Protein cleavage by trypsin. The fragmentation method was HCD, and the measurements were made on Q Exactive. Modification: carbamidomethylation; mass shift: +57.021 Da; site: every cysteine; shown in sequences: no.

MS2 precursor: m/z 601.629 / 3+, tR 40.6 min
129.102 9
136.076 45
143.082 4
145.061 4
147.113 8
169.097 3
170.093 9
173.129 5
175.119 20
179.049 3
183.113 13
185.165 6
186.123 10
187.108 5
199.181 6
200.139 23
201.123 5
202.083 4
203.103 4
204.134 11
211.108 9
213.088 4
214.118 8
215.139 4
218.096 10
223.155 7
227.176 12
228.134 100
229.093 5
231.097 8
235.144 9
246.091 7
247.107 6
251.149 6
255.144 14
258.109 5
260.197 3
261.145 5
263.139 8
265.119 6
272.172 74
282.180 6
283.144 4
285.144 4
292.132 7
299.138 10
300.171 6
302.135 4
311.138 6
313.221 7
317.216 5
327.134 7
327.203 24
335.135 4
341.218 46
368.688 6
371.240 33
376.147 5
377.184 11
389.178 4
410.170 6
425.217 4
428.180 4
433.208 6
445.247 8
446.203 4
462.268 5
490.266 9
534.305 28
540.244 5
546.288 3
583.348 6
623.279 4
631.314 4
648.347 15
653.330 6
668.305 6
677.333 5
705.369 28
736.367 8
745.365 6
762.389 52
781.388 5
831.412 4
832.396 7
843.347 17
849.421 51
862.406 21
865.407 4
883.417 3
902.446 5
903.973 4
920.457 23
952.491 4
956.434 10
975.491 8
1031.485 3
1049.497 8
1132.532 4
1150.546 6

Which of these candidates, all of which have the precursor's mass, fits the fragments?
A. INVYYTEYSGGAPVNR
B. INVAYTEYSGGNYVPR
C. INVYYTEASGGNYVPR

C, which is INVYYTEASGGNYVPR. In terms of matched b and y ions, the counts are 9 for A, 12 for B and 18 for C.

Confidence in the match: 0.99
What each peak is: 228.134: b2 | 272.172: y2 | 762.389: y7 | 849.421: y8 | 136.076: imm. Y | 371.240: y3 | 534.305: y4 | 705.369: y6 | 327.203: b3 | 920.457: y9 | 200.139: a2 | 175.119: y1 | 648.347: y5 | 255.144: y2-NH3 | 377.184: int(NVY) | 186.123: y3^2 | 299.138: int(YY-CO) | 211.108: b2-NH3 | 235.144: int(VY-CO) | 490.266: b4 | 736.367: b6-H2O | 231.097: int(TE) | 263.139: int(VY) | 1049.497: y10 | 214.118: int(NV) | 832.396: y8-NH3 | 327.134: int(YY) | 1150.546: y11 | 410.170: int(YYT-H2O) | 745.365: y7-NH3 | 265.119: int(YT) | 653.330: b5 | 247.107: int(YT-H2O) | 540.244: int(NVYY) | 462.268: a4 | 229.093: int(GGN) | 902.446: y9-H2O | 1132.532: y11-H2O | 203.103: int(TE-CO) | 831.412: y8-H2O | 865.407: b7-H2O | 202.083: int(SGG) | 302.135: int(TEA) | 213.088: int(TE-H2O) | 145.061: int(SG) | 428.180: int(YYT) | 335.135: int(GNY) | 631.314: y5-NH3 | 425.217: y8^2 | 883.417: b7 | 1031.485: y10-H2O